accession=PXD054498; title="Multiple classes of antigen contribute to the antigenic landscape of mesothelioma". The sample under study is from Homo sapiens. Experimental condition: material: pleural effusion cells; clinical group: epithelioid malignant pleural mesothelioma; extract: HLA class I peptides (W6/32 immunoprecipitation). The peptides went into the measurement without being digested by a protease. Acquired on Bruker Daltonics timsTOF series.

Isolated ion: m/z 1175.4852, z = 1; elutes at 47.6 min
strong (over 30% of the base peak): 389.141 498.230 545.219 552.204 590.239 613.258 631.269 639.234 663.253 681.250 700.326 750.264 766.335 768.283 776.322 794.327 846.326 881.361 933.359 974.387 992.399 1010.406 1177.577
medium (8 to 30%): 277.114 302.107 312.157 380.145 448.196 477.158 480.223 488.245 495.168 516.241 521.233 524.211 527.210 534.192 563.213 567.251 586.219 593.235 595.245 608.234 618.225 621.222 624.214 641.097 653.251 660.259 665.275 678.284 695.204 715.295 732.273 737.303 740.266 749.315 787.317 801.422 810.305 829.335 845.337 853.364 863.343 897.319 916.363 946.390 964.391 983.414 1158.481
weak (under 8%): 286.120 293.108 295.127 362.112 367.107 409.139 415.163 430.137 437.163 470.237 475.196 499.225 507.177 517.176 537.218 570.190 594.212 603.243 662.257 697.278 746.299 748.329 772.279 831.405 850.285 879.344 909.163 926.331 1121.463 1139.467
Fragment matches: 295.13 y(2) +EF, 545.22 y(4) +YS, 846.33 y(6) +WD, 933.36 y(7) +S, 516.24 b(4), 631.27 b(5) +D, 794.33 b(6) +Y, 881.36 b(7) +S, 1010.41 b(8) +E, 277.11 y(2)-H2O, 527.21 y(4)-H2O, 498.23 b(4)-H2O, 613.26 b(5)-H2O, 776.32 b(6)-H2O, 863.34 b(7)-H2O, 992.40 b(8)-H2O, 488.25 a(4), 766.34 a(6), 853.36 a(7), 380.15 internal YSE, 389.14 internal SWD, 495.17 internal DYSE, 552.20 internal SWDY, 499.23 b(4)-H2O M+1
Plausible peptides:
* EISWDYSEF	almost certain
Modified residues: none
Chemical formula: C55H70N10O19
Theoretical neutral mass: 1174.4819 Da
Matched intensity: 47%
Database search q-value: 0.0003
Protein match: Coagulation factor V (F5, P12259)
Location: 1588-1596
Protein's organism: Homo sapiens